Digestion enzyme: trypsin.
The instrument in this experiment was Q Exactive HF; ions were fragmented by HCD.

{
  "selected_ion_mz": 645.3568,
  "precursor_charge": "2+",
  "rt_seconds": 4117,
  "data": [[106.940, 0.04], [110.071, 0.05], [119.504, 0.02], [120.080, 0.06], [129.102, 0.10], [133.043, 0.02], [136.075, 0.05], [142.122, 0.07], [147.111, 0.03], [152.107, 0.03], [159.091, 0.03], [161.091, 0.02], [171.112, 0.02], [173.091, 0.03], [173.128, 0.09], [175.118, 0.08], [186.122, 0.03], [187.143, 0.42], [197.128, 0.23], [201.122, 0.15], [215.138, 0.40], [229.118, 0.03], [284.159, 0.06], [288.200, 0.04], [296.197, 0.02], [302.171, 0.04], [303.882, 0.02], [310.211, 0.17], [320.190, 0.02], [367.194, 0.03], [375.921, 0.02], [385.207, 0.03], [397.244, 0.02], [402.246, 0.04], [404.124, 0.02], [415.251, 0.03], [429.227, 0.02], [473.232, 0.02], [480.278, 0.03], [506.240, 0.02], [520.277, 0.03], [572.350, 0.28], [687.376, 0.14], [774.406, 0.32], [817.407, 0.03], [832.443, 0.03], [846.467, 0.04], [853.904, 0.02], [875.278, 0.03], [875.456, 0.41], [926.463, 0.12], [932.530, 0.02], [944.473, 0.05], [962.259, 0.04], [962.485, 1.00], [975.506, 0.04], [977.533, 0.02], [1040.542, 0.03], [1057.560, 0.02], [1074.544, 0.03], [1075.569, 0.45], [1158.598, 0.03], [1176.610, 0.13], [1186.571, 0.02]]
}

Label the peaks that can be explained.
y1 175.118, y2 288.200, y3 402.246, y5 572.350, y6 687.376, y7 774.406, y8 875.456, y9 962.485, y10 1075.569, y11 1176.610, b2 215.138, b4 415.251, y8-H2O++ 429.227, y9-H2O 944.473, y9-NH3++ 473.232, y10-H2O 1057.560, y11-H2O 1158.598, b2-H2O 197.128, b3-H2O 310.211, b4-H2O 397.244, a2 187.143, int GL 171.112, int IS-CO 173.128, int IS 201.122, int TIS-H2O 284.159, int TIS 302.171

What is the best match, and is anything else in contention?
ITISTSDGLNIR (prob. 99%)